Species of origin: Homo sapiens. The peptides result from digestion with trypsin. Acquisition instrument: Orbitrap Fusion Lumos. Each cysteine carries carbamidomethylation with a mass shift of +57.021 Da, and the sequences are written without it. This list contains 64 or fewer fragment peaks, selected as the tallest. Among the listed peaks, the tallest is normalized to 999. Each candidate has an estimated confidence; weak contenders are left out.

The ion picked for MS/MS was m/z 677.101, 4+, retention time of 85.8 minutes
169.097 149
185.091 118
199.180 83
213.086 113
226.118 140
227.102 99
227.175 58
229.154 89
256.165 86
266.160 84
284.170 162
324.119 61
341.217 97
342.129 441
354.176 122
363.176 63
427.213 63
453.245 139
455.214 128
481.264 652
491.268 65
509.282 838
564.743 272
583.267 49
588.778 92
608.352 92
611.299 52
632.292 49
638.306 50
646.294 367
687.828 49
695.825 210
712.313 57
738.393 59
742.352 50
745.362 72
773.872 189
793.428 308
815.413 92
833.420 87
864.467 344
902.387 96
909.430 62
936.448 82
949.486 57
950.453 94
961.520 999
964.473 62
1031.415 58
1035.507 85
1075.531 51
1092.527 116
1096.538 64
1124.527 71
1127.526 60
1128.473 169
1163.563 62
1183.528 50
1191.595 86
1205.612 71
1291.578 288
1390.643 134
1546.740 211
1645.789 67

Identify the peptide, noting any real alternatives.
DPEIQEALHEEVVGVVPAGQVPQHK, 98%

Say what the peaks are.
y9+ 961.520; y4+ 509.282; y9++ 481.264; b3+ 342.129; b11++ 646.294; y8+ 864.467; y7+ 793.428; b11+ 1291.578; b14+ 1546.740; b12++ 695.825; b14++ 773.872; y2+ 284.170; PA internal 169.097; PQ internal 226.118; QVPQ internal 453.245; b12+ 1390.643; b4+ 455.214; PAGQ internal 354.176; a2+ 185.091; b2+ 213.086; PE internal 227.102; y5+ 608.352; VVG internal 256.165; y2-H2O+ 266.160; b13++ 745.362; b15+ 1645.789; y4-H2O+ 491.268; PQH internal 363.176; b3-H2O+ 324.119; b6+ 712.313; b5+ 583.267

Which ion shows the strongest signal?
The ion y9+ gives the peak at m/z 961.520; it corresponds to the last 9 residues (PAGQVPQHK), charge 1+.

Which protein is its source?
Sterol 26-hydroxylase, mitochondrial (CYP27A1, Q02318), residues 354 to 378.

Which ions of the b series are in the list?
b2, b3, b4, b5, b6, b11, b12, b13, b14 and b15.

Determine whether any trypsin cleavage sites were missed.
No site was missed.